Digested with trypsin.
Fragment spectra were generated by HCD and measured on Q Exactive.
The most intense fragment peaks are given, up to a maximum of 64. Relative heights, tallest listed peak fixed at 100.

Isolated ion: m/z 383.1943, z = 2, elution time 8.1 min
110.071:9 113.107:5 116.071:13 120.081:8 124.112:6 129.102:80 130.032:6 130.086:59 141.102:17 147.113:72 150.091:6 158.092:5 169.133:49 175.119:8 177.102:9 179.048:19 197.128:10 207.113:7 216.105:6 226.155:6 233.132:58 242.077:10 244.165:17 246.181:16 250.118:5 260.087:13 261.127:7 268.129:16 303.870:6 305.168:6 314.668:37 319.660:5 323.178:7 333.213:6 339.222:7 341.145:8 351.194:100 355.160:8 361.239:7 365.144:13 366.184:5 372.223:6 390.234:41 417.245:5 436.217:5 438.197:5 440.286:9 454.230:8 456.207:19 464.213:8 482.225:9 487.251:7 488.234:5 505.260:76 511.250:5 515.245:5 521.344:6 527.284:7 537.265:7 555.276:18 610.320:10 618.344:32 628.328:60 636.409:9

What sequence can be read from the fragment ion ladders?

Precursor record: m/z 383.1943 | charge 2+ | neutral mass 764.374 Da.

y ladder as read from the C-terminus, with water plus a proton (19.018) as the base:
y1 147.113: +128.095 = K
y2 246.181: +99.068 = V
y3 333.213: +87.032 = S
y4 390.234: +57.021 = G
y5 505.260: +115.026 = D
y6 618.344: +113.084 = L/I
Going from the last y ion to the whole peptide (MH+): 147.04 = M(+15.99)

With a calculated mass of 764.374 Da, M(ox)LDGSVK is the matched peptide. Telling L from I takes more than these masses.

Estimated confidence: secure
Labelled peaks:
precursor-CH4SO^2	351.194
y1-H2O	129.102
y5	505.260
y1	147.113
y1-NH3	130.086
a2	233.132
y4	390.234
y6	618.344
b5-CH4SO	456.207
b6-CH4SO	555.276
y2	246.181
int DGS	260.087
int DGS-H2O	242.077
b2-CH4SO	197.128
b2	261.127
y5-H2O	487.251
y4-H2O	372.223
y3	333.213
y5-NH3	488.234